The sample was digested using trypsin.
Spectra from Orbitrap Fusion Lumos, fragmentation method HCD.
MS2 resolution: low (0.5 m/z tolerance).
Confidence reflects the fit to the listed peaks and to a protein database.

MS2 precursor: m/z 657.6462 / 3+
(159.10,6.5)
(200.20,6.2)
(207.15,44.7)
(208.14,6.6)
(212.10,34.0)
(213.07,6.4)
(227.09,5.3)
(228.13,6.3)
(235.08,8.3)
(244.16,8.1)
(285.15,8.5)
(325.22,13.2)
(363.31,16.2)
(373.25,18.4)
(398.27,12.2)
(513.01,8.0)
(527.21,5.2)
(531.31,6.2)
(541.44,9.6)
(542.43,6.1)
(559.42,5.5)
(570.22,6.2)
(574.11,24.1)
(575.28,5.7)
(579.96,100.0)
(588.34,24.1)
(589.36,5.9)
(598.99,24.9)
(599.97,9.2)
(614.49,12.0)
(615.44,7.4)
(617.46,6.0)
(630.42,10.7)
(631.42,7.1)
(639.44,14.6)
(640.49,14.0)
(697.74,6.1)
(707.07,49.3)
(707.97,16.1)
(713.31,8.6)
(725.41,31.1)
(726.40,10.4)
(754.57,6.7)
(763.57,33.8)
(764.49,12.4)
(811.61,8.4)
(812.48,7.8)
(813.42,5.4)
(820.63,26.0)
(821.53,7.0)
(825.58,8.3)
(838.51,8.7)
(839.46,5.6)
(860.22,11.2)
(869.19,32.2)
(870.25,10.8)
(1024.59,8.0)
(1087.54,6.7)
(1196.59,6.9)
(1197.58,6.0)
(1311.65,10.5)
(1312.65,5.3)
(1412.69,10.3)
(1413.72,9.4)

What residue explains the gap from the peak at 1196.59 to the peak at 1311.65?
A gap of 115.06 fits aspartate (D), residue mass 115.03.

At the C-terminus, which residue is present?
K, lysine.

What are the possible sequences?
SFPNLTDGDWLHGGTPEK (very strong, 99%)

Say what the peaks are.
imm W = 159.10 | a2 = 207.15 | b2 = 235.08 | y7^2+ = 363.31 | y3 = 373.25 | y9^2+ = 513.01 | y5 = 531.31 | b5-H2O or y15-H2O^3+ = 541.44 | b5 = 559.42 | y16^3+ = 579.96 | y6 = 588.34 | y6 isotope = 589.36 | y11^2+ = 598.99 | y13^2+ = 707.07 | y7 = 725.41 | y7 isotope = 726.40 | y14-H2O^2+ = 754.57 | y14^2+ = 763.57 | y15-H2O^2+ = 811.61 | y15^2+ = 820.63 | y8 = 838.51 | y16-H2O^2+ = 860.22 | y16^2+ = 869.19 | y9 = 1024.59 | y11 = 1196.59 | y11 isotope = 1197.58 | y12 = 1311.65 | y12 isotope = 1312.65 | y13 = 1412.69 | y13 isotope = 1413.72

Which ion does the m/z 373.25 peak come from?
Ion y3 is the peak at m/z 373.25: the last 3 residues (PEK), charge 1+.

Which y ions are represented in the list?
y3, y5, y6, y7, y8, y9, y11, y12, y13, y14, y15 and y16.

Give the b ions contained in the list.
b2 and b5.